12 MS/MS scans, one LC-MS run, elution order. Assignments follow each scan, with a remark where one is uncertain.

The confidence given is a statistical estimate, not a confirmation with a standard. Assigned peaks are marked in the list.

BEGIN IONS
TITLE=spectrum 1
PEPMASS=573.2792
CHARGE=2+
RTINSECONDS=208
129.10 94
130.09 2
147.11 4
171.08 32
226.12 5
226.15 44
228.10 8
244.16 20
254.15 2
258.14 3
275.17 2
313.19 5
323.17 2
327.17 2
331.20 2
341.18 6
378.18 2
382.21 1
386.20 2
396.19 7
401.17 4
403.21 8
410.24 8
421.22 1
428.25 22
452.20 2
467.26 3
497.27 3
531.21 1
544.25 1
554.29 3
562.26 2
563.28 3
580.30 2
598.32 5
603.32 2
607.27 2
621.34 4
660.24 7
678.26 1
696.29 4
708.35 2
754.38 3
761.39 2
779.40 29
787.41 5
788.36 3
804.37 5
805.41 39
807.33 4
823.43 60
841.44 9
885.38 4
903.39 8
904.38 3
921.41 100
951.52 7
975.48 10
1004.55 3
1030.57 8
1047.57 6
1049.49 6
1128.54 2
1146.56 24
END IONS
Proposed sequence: unassigned

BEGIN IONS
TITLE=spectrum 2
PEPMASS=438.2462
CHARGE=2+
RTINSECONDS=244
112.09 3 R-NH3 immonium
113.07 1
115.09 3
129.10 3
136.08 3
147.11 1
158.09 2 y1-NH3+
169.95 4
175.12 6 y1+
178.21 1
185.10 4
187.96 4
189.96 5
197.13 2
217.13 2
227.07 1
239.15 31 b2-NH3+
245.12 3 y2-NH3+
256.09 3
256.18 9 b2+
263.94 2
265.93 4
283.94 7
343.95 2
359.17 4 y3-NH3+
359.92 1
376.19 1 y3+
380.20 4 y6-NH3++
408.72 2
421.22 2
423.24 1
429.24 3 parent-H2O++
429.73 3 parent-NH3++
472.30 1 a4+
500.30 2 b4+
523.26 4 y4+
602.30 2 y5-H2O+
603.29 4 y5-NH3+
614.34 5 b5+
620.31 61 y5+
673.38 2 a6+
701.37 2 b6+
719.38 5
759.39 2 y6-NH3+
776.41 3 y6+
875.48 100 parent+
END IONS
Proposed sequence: VRPFNSR (prob. 99%)
Molecular formula: C38H62N14O10 | Intensity explained: 80% | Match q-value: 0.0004

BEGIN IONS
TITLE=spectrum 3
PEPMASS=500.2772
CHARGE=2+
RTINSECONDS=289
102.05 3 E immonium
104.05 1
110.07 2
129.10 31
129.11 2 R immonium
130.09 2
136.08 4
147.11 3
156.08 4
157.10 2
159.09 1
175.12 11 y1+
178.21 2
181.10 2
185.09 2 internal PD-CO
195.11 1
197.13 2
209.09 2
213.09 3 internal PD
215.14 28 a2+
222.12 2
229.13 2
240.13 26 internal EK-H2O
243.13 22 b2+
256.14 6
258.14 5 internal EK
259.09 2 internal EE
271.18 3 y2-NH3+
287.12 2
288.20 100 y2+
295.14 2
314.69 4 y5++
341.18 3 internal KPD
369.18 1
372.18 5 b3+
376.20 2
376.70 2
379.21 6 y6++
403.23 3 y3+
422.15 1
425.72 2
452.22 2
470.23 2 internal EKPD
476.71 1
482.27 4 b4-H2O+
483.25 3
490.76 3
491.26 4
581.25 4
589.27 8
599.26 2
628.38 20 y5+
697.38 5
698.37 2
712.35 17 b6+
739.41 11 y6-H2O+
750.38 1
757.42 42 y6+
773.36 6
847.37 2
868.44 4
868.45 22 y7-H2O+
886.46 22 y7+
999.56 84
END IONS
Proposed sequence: LEEKPDLR (prob. 99%)
Molecular formula: C43H74N12O15 | Intensity explained: 63% | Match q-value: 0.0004

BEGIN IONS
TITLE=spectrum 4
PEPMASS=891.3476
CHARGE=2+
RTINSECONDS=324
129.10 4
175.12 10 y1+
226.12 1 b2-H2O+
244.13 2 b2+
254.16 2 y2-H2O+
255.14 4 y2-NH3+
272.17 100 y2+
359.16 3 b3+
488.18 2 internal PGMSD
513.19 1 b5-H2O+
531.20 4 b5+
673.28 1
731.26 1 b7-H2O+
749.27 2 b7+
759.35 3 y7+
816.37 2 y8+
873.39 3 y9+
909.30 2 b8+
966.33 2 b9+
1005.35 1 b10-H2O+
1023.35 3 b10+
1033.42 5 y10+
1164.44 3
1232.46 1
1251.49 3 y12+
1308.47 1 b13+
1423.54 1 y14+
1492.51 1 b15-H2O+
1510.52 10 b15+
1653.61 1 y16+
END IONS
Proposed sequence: KDDGDSMC[Carbamidomethyl]GGPGMSDPR (prob. 99%)
Molecular formula: C67H108N22O29S3 | Intensity explained: 95% | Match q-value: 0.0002

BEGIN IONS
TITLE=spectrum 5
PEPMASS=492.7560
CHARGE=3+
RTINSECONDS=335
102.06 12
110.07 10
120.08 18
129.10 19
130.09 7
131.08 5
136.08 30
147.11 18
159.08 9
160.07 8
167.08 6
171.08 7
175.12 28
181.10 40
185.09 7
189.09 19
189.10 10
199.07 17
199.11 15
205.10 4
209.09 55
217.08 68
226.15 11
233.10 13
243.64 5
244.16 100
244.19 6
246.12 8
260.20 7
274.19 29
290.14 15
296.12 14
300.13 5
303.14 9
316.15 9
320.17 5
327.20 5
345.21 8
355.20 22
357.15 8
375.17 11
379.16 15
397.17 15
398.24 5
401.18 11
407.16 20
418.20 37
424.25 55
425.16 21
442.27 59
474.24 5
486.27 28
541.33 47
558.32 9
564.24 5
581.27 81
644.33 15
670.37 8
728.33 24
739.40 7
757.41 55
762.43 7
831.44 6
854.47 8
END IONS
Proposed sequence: unknown

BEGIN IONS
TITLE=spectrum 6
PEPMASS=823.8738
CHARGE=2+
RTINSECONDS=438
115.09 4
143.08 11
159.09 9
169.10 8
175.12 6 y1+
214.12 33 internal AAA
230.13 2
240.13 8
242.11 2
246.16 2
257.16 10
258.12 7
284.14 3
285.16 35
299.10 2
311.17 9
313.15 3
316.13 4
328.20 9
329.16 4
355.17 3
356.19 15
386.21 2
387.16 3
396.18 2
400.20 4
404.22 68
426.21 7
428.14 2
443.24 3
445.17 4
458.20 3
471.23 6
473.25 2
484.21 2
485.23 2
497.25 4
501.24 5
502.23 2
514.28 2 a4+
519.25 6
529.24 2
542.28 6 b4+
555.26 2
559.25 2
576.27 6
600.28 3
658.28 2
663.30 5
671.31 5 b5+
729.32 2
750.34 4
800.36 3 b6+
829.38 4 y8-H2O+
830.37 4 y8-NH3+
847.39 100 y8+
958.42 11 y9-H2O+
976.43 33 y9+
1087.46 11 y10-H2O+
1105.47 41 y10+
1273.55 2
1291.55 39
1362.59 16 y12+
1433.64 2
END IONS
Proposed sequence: RQQEEEAAAQSEDR (prob. 30%); other (prob. 70%)

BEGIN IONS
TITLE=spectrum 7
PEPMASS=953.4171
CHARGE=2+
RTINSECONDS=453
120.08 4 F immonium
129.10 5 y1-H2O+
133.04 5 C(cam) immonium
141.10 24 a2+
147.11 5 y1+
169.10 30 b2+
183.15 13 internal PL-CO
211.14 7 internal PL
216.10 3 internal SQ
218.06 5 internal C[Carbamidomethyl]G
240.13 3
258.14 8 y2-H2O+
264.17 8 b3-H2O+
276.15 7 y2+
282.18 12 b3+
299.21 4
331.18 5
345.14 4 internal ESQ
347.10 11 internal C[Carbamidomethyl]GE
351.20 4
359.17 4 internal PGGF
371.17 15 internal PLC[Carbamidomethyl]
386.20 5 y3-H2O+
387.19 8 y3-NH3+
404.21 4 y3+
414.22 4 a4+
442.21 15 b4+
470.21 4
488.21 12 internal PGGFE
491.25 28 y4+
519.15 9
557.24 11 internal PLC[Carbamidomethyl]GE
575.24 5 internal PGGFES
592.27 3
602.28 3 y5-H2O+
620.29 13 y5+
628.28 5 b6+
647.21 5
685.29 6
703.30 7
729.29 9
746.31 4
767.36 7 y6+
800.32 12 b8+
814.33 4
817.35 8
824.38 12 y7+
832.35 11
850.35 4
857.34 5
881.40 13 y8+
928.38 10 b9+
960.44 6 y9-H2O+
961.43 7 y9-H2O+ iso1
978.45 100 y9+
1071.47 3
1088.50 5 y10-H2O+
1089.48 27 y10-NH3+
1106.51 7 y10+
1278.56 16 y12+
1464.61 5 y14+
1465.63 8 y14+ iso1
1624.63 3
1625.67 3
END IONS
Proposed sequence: APLC[Carbamidomethyl]GEGDQPGGFESQEK (prob. 99%)
Molecular formula: C79H120N22O31S | Intensity explained: 83% | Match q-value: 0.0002

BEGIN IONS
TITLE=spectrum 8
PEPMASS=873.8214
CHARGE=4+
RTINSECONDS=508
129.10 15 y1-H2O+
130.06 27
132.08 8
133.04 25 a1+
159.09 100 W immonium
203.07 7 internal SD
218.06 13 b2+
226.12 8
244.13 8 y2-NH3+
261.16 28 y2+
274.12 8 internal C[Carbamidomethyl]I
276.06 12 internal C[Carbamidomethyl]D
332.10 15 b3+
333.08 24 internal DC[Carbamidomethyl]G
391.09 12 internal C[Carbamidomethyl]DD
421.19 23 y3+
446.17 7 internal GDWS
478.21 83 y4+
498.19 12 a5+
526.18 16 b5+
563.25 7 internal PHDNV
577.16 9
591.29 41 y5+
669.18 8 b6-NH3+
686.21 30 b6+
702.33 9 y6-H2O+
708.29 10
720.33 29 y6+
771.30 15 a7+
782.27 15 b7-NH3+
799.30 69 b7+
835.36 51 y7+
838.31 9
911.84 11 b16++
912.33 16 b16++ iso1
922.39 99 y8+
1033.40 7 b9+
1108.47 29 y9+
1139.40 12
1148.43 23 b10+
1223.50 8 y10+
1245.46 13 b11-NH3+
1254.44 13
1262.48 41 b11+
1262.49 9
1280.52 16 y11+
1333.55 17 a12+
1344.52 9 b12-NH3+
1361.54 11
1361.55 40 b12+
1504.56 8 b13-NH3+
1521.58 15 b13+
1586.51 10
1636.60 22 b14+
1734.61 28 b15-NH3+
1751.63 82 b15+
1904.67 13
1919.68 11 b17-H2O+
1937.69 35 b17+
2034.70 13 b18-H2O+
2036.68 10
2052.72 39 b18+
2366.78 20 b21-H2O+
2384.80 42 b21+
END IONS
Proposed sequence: C[Carbamidomethyl]GNGHC[Carbamidomethyl]IPHDNVC[Carbamidomethyl]DDADDC[Carbamidomethyl]GDWSDELGC[Carbamidomethyl]NK (prob. 99%)
Molecular formula: C135H198N44O56S5 | Intensity explained: 90% | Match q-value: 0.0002

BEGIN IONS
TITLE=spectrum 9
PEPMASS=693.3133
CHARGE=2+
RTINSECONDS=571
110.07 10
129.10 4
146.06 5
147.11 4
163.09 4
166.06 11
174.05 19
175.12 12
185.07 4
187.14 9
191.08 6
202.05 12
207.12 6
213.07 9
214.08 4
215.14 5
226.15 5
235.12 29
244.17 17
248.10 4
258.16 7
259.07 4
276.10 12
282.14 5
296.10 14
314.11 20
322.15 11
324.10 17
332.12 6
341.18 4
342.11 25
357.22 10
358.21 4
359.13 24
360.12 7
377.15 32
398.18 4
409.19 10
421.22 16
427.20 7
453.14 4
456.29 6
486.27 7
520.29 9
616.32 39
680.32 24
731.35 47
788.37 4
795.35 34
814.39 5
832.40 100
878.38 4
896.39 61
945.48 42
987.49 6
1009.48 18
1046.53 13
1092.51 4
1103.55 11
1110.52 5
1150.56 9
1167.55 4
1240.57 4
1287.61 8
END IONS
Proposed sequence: unidentified

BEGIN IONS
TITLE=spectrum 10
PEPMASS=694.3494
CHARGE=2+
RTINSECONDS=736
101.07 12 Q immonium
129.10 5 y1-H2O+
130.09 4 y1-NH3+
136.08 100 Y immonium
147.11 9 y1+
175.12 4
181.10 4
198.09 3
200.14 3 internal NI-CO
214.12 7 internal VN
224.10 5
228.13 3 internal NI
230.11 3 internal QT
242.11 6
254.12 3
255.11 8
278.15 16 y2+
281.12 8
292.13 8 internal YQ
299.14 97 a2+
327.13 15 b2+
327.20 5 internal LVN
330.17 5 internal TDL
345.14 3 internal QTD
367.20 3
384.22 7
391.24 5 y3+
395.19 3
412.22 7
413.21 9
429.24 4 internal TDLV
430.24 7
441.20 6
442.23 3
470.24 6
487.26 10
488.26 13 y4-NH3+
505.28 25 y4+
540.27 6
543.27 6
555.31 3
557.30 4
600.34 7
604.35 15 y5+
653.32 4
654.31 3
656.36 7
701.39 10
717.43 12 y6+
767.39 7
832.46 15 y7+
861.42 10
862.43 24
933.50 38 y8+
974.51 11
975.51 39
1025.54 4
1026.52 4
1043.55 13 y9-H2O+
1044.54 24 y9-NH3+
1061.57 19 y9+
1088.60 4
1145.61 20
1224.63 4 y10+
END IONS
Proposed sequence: YYQTDLVNIMK (prob. 99%)
Molecular formula: C63H98N14O19S | Intensity explained: 64% | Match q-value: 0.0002

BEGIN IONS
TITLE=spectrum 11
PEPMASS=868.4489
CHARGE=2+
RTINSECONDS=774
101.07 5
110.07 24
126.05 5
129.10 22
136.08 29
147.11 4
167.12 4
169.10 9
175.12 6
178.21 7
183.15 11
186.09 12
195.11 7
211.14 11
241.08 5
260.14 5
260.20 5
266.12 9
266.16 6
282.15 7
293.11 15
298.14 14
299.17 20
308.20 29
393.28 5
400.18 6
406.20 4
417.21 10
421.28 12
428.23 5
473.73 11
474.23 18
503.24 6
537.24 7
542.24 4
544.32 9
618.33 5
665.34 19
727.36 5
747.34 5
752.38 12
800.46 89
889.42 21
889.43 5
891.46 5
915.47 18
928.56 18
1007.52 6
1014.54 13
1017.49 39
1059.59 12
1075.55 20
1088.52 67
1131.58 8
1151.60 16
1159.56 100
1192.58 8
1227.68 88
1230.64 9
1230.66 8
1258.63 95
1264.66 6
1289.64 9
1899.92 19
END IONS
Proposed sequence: unidentified

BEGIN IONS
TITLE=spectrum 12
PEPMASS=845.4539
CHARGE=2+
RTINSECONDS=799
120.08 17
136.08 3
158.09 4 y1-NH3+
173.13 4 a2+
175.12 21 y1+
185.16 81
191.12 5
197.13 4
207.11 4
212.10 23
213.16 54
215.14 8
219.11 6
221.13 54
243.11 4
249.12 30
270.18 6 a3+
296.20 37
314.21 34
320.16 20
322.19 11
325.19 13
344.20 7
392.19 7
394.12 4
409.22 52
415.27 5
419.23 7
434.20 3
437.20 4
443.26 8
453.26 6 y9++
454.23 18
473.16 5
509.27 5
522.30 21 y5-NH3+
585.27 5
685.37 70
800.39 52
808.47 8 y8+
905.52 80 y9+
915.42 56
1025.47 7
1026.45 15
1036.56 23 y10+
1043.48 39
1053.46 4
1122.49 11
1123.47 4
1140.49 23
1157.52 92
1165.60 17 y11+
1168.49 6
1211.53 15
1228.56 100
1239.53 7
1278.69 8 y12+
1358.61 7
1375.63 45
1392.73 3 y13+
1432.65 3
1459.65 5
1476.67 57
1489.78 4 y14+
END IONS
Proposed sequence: SIPNLEMPPATGPLPR (prob. 90%)
Molecular formula: C75H124N20O22S | Intensity explained: 15% | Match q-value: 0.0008

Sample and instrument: Protease: trypsin. Tandem mass spectra were obtained on Orbitrap Fusion Lumos.